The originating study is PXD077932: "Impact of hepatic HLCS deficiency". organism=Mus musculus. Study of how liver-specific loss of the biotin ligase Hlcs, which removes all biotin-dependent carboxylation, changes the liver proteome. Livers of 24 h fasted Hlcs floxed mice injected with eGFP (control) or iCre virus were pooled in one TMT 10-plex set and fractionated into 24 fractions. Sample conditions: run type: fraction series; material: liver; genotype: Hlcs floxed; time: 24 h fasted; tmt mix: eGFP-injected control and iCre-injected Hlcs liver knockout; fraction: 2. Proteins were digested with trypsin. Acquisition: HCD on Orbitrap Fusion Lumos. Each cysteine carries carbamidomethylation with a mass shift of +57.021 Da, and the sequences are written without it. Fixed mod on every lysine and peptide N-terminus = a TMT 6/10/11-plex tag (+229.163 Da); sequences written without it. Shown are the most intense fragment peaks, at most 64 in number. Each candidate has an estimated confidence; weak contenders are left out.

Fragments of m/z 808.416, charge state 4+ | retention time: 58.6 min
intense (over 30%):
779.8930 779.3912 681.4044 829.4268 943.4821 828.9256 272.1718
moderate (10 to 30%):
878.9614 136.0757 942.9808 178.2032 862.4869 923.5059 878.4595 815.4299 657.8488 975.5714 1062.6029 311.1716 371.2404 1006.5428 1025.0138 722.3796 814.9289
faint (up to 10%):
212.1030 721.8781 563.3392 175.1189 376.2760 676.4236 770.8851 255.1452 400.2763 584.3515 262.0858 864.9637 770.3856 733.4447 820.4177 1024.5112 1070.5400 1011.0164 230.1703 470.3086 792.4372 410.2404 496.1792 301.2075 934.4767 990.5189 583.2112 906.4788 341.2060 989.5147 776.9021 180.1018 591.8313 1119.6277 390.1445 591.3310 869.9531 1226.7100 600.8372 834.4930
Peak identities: 136.0757 -> immonium Y, 175.1189 -> y1, 212.1030 -> int(PN), 230.1703 -> intact tag, 255.1452 -> y2-NH3, 262.0858 -> int(M[Oxidation]N), 272.1718 -> y2, 301.2075 -> b1, 311.1716 -> int(PNV), 341.2060 -> y6 2+, 371.2404 -> y3, 390.1445 -> int(M[Oxidation]NQ), 400.2763 -> b2, 410.2404 -> int(PNVV), 470.3086 -> y4, 496.1792 -> int(HDQD), 563.3392 -> b3, 584.3515 -> y5, 591.3310 -> b9-H2O 2+, 591.8313 -> b9-H2O 2+ iso1, 657.8488 -> b10 2+, 676.4236 -> b4, 681.4044 -> y6, 721.8781 -> b11 2+, 722.3796 -> b11 2+ iso1, 733.4447 -> b5, 770.3856 -> b12-H2O 2+, 770.8851 -> b12-NH3 2+, 779.3912 -> b12 2+, 779.8930 -> b12 2+ iso1, 792.4372 -> y7-NH3, 820.4177 -> b13-NH3 2+, 828.9256 -> b13 2+, 829.4268 -> b13 2+ iso1, 834.4930 -> a6, 862.4869 -> b6, 869.9531 -> b14-NH3 2+, 878.4595 -> b14 2+, 878.9614 -> b14 2+ iso1, 906.4788 -> y8-NH3, 923.5059 -> y8, 942.9808 -> b15 2+, 943.4821 -> b15 2+ iso1, 975.5714 -> b7, 1006.5428 -> y9-CH4SO, 1024.5112 -> b16 2+, 1025.0138 -> b16 2+ iso1, 1062.6029 -> b8, 1070.5400 -> y9, 1119.6277 -> y10-CH4SO
Call: AVYLGELSHDQDVVEYIM[Oxidation]NQPNVVPR 99%
Modifications: oxidation on M18
Matched intensity: 89%
Bond coverage: 23 of 25
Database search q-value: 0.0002
Source protein: UDP-glucose:glycoprotein glucosyltransferase 1 (Uggt1, Q6P5E4)
Residues: 669-694
Organism: Mus musculus
Stretches of unproven order: H9-D10, N19-Q20